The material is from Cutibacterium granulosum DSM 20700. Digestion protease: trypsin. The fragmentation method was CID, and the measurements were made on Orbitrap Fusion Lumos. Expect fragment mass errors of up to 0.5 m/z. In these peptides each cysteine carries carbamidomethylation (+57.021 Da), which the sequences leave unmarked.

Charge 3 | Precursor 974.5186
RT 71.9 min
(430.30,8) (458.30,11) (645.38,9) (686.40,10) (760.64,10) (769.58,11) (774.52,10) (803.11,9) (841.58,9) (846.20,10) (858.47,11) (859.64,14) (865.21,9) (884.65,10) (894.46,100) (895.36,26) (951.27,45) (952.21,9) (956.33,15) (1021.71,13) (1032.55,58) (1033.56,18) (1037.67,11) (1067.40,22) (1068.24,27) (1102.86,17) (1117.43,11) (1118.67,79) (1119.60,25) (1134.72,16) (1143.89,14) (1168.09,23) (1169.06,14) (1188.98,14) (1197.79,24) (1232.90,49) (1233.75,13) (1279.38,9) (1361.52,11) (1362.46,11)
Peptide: LSSGIEVTAYIPGIGHN(+0.98)LQEHSMVLVR
Conf.: 50%
Competing matches: LSSGIEVTAYIPGIGHNLQ(+0.98)EHSMVLVR (30%); another sequence or form (20%)
These differ only in where the modification sits.
Protein: Small ribosomal subunit protein uS12 (rpsL, A0A9X5LUR3) | Taxon: Cutibacterium granulosum
Annotated peaks for the first candidate:
458.30 b5
686.40 b7
841.58 y7
846.20 y15++
858.47 b9
894.46 y16++
951.27 y17++
1021.71 b10
1032.55 y18++
1068.24 y19++
1118.67 y20++
1134.72 b11
1168.09 y21++
1232.90 y22++
1361.52 y25++